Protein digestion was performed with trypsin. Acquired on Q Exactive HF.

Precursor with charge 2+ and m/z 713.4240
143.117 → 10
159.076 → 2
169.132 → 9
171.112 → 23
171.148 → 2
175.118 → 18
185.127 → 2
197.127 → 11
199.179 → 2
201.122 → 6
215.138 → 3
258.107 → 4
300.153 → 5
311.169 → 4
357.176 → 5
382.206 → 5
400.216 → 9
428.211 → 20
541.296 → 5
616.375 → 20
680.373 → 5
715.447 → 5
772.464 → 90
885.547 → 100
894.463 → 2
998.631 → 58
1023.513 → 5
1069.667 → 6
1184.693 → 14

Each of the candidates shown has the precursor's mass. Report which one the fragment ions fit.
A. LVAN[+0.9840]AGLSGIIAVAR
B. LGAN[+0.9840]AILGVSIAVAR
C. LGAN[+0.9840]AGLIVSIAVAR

B, that is, LGAN[+0.9840]AILGVSIAVAR. Matches (b and y ions) = 1 for A, 12 for B and 9 for C.

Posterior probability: 0.99
Assigned peaks: 885.55: y9, 772.46: y8, 998.63: y10, 171.11: b2, 428.21: b5, 616.38: y6, 175.12: y1, 1184.69: y12, 143.12: a2, 400.22: a5, 1069.67: y11, 201.12: internal SI, 541.30: b6, 715.45: y7, 300.15: internal N[+0.9840]AI, 357.18: b4, 258.11: internal AN[+0.9840]A, 185.13: internal AI